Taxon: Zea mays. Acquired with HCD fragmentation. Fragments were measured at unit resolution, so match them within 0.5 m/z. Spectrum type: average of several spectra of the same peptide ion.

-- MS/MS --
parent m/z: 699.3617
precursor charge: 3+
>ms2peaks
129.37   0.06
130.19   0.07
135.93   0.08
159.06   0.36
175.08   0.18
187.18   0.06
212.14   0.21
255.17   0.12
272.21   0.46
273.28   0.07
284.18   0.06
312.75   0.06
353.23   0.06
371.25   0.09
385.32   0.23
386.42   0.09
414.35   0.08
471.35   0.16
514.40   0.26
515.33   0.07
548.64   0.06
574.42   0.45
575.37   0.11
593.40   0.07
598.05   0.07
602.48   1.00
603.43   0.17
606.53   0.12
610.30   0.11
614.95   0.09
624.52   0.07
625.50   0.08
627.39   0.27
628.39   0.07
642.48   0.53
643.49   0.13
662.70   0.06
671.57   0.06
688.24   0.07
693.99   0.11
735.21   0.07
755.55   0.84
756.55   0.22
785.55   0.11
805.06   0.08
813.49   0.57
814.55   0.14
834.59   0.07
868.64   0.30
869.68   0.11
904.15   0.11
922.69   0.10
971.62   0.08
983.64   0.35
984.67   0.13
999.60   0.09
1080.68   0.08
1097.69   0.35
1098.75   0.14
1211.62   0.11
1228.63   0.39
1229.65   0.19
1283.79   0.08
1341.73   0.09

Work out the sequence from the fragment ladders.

The precursor sits at m/z 699.3617 with charge 3+, so the neutral mass is 2095.063 Da.

y ions: C-terminus first, starting mass water plus a proton (19.018):
y1 175.08: +156.06 = R
y2 272.21: +97.13 = P
y3 385.32: +113.11 = L/I
y4 514.40: +129.08 = E
y5 642.48: +128.08 = K/Q
y6 755.55: +113.07 = L/I
y7 868.64: +113.09 = L/I
y8 983.64: +115.00 = D
y9 1097.69: +114.05 = N
y10 1283.79: +186.10 = W
Delta (MH+ - last y): 812.28 = residues not identified by this step

With a proton (1.007) as the starting point, the b ladder from the N-terminus reads:
b 414.35: +413.34 = residues not identified by this step
b 471.35: +57.00 = G
b 602.48: +131.13 = M
b 999.60: +397.12 = residues not identified by this step
b 1228.63: +229.03 = possibly D + N, or K/Q + T (order not shown)
b 1341.73: +113.10 = L/I

From b 602.48, y 1283.79 and the neutral mass: 210.81 = possibly N + P (order not shown)

These steps get as far as (413.34 Da)GM(210.81 Da)WNDLL(K/Q)ELPR, leaving the gaps open. I and L are not distinguished.

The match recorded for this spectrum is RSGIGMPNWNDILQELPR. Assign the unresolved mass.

RSGI weighs 413.239, for the gap of 413.34.
PN weighs 211.096, for the gap of 210.81.
Peptide mass: 2095.063 Da (calculated).

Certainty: almost certain
Ion assignments:
159.06 Imm-W
175.08 y1
255.17 y2-NH3
272.21 y2
284.18 b3-NH3
385.32 y3
386.42 y3 iso1
414.35 b4
471.35 b5
514.40 y4
515.33 y4 iso1
574.42 a6
602.48 b6
603.43 b6 iso1
614.95 b11^2
624.52 y5-H2O
625.50 y5-NH3
642.48 y5
643.49 y5 iso1
755.55 y6
756.55 y6 iso1
785.55 a8
813.49 b8 or y13^2
868.64 y7
869.68 y7 iso1
904.15 b16-H2O^2
983.64 y8
984.67 y8 iso1
999.60 b9
1080.68 y9-NH3
1097.69 y9
1098.75 y9 iso1
1211.62 b11-NH3
1228.63 b11
1229.65 b11 iso1
1283.79 y10
1341.73 b12